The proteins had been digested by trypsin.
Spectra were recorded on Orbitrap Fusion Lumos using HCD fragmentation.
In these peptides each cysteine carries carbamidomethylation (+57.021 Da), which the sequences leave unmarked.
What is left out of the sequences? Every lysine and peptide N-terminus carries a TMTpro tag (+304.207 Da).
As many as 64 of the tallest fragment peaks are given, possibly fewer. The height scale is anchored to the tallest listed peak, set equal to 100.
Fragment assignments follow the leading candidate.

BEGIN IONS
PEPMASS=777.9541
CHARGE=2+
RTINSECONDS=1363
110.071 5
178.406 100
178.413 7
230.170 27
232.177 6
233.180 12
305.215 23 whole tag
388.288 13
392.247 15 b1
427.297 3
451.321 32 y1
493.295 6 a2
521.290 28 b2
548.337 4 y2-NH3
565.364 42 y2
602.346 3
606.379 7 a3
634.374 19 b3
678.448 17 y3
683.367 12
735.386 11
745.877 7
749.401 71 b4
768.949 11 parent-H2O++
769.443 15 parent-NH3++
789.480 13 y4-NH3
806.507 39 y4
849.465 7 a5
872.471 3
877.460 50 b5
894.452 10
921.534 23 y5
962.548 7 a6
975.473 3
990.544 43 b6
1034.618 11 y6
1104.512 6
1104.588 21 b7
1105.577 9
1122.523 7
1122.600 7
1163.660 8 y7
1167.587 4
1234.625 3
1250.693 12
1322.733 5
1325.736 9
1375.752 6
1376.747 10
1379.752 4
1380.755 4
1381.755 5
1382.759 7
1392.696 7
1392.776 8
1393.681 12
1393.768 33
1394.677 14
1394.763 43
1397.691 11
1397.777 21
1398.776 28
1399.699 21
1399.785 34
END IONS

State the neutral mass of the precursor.
The calculation (m/z − 1.00728) × 2 returns 1553.894 Da.

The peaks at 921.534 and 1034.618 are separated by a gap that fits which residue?
gap=113.084; residue=leucine or isoleucine (L/I); residue mass=113.084

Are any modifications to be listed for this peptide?
No, none.

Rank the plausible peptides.
SEIDQINK
Probability correct: 99%

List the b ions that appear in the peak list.
b1, b2, b3, b4, b5, b6 and b7.

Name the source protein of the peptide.
Cyclin-dependent kinase 11A (CDK11A, Q9UQ88), residues 630 to 637 (not unique: other genes encoding it, 1).

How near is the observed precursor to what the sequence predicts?
Calc. m/z 777.9528, error +1.7 ppm.